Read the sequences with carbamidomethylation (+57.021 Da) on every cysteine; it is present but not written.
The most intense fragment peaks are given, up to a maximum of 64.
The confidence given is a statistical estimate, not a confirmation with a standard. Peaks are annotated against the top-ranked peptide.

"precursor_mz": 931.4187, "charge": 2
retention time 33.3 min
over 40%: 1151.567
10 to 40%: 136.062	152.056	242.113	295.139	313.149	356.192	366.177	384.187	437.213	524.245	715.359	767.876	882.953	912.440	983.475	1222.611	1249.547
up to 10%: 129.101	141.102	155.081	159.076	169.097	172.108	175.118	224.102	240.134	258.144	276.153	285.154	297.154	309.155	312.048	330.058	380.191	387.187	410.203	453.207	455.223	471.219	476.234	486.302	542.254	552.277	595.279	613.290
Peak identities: y1-18 = 129.10, int AP-28 = 141.10, int PG = 155.08, b2 = 159.08, int AP = 169.10, int PGS-18 = 224.10, int AAP = 240.13, int PGS = 242.11, y2-18 = 258.14, y2 = 276.15, int AAPG = 297.15, b4-18 = 309.16, int APGS = 313.15, a5 = 356.19, b5-18 = 366.18, b5 = 384.19, y3-18 = 387.19, b6-18 = 453.21, b6 = 471.22, y4 = 476.23, b7-18 = 524.25, b7 = 542.25, b8-18 = 595.28, b8 = 613.29, y7 = 715.36, y18-98(2+) = 767.88, y10-98 = 912.44, y11-98 = 983.48, y13-98 = 1151.57, y14-98 = 1222.61, y13 = 1249.55
Putative IDs:
* SAAPGSAAPAAGS(+79.97)APAAAEEK (prob. 99%)
Elemental formula: C74H121N22O32P | Calculated monoisotopic mass: 1860.8255 Da | Precursor error: -1.4 ppm | Explained intensity: 77% | Bond coverage: 8 of 20 | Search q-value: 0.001 | Protein: Large ribosomal subunit protein P2 (RPLP2, P05387) | Residues: 74-94 | Measured neutral mass: 1860.823 Da | Cleavage: one end was not made by the enzyme | Order not fixed by the main ion series: S1-A2, A3-G5, P9-A14, P15-A17, A18-E19, E20-K21

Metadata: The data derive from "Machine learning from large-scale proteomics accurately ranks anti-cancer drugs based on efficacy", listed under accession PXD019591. The sample was sourced from Homo sapiens. Sample details: material: cancer cell line. Proteins were subjected to digestion with trypsin. Tandem mass spectra were obtained on Q Exactive Plus.